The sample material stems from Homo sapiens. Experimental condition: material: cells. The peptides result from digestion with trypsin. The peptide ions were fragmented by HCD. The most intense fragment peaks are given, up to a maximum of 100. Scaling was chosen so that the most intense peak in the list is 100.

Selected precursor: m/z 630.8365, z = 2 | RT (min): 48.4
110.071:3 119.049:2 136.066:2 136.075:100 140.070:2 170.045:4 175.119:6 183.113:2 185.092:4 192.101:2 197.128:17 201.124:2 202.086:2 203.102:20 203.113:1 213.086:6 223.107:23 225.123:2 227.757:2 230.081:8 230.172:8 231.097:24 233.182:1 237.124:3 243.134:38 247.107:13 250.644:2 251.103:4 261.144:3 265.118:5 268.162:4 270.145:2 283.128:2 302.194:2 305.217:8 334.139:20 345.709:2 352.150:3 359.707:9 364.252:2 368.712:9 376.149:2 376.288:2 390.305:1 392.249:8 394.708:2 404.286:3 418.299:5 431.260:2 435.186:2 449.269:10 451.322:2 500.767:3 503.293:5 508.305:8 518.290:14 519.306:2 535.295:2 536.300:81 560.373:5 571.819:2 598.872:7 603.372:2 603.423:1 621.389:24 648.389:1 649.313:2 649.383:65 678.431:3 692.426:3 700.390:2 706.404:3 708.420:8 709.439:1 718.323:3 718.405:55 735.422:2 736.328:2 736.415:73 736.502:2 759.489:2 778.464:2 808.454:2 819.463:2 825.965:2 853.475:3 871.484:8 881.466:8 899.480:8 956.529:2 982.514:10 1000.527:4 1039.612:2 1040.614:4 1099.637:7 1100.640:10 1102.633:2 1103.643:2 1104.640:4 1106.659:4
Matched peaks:
ion	m/z
immonium Y	136.075
internal-SI-H2O	183.113
internal-SI	201.124
internal-TE-CO	203.102
internal-TE-H2O	213.086
internal-SY-CO	223.107
internal-TE	231.097
internal-YT-CO	237.124
y2-H2O	243.134
internal-YT-H2O	247.107
internal-SY	251.103
y2	261.144
internal-YT	265.118
intact tag	305.217
internal-SYT-H2O	334.139
internal-SYT	352.150
a1	364.252
b1	392.249
b2-H2O	431.260
b2	449.269
a3	508.305
b3-H2O	518.290
b3	536.300
a4	621.389
b4	649.383
a5	708.420
b5-H2O	718.405
b5	736.415
a6	871.484
b6-H2O	881.466
b6	899.480
b7-H2O	982.514
b7	1000.527
Candidate: [+304.2071]-SGSISYTEL (99%)
Modified residues: a TMTpro tag on the N-terminus | Molecular formula: C49[13C]7H90N10[15N]2O20 | Theoretical neutral mass: 1259.6570 Da | Backbone bonds with an ion: 7 of 8 | Measured neutral mass: 1259.658 Da | Order not fixed by the main ion series: E8-L9